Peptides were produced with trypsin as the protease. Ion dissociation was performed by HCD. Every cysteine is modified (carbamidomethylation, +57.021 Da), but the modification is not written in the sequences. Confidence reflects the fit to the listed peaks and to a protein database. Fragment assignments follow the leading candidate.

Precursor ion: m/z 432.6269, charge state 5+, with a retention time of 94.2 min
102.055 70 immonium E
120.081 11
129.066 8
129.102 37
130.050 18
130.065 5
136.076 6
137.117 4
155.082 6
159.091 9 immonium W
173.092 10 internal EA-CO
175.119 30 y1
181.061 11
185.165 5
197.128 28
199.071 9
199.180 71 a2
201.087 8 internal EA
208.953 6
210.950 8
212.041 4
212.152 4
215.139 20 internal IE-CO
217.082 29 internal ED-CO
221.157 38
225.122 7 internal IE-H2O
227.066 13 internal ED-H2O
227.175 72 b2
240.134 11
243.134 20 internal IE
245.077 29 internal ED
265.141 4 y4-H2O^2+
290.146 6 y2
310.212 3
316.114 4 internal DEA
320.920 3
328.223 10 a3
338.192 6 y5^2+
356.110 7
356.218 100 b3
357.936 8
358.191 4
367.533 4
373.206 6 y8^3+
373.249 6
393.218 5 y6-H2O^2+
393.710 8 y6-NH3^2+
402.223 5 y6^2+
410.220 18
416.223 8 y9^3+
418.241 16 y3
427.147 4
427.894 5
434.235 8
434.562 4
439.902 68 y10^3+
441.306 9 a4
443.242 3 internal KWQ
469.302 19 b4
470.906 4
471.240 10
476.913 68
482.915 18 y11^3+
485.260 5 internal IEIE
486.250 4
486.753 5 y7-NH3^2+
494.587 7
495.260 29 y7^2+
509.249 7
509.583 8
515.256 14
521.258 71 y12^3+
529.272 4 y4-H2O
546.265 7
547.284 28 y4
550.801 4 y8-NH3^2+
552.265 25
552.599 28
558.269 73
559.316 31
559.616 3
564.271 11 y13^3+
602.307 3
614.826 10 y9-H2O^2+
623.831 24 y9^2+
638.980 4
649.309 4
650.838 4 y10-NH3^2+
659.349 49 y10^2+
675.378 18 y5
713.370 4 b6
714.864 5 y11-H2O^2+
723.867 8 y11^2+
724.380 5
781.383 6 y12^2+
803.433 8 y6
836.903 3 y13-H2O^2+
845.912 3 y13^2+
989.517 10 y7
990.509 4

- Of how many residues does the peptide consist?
  It contains 17 residues.

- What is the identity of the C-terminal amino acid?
  Arginine, R.

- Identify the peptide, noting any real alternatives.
  IIEIEDEAEKWQKEKDR
Probability: 99%
Not ruled out: none close

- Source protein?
  Tripartite motif-containing protein 29 (TRIM29, Q14134), residues 282 to 298.